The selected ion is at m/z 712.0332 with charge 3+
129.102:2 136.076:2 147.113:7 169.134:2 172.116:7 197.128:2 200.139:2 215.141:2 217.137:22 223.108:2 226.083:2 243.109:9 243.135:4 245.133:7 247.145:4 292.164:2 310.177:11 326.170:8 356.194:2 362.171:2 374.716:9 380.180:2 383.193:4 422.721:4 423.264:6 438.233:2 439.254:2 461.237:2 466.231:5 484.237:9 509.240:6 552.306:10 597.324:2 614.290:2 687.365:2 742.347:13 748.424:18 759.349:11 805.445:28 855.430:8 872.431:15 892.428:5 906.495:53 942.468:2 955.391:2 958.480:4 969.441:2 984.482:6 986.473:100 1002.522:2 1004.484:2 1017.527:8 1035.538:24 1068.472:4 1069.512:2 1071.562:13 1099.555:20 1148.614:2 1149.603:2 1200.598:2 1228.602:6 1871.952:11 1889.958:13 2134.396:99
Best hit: MLQDRDLNIETGPVEIYK (99%)
Elemental formula: C93H152N24O31S | Intensity explained: 68% | Backbone bonds with an ion: 12 of 17 | Protein: Ras GTPase-activating-like protein IQGAP1 (LOC113496366, A0A7E5VSN3) | Protein positions: 1071-1088 | Protein's organism: Trichoplusia ni | Order not fixed by the main ion series: M1-L2, Q3-D6, P13-V14
Assigned peaks: 129.102 = y1-H2O | 136.076 = imm Y | 147.113 = y1 | 169.134 = PV-CO internal | 197.128 = PV internal | 215.141 = IE-CO internal | 217.137 = a2 | 243.135 = IE internal | 245.133 = b2 | 292.164 = y2-H2O | 310.177 = y2 | 326.170 = PVE internal | 374.716 = y6 2+ | 380.180 = b6 2+ | 383.193 = GPVE internal | 423.264 = y3 | 439.254 = PVEI internal | 552.306 = y4 | 748.424 = y6 | 759.349 = b6 | 805.445 = y7 | 872.431 = b7 | 906.495 = y8 | 958.480 = a8 | 969.441 = b8-NH3 | 986.473 = b8 | 1017.527 = y9-H2O | 1035.538 = y9 | 1071.562 = a9 | 1099.555 = b9 | 1148.614 = y10 | 1200.598 = a10 | 1228.602 = b10 | 1871.952 = y16-H2O | 1889.958 = y16

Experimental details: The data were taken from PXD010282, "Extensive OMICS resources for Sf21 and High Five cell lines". Organisms in this study: Spodoptera frugiperda and Trichoplusia ni. Conditions of this sample: strain: High Five; material: cells; extract: tryptic peptides, high pH reversed-phase prefractionated; method: MaxQuant Andromeda peak list, HCD FTMS. enzyme=trypsin. Fragment peaks have been charge-reduced to 1+ wherever their charge could be determined.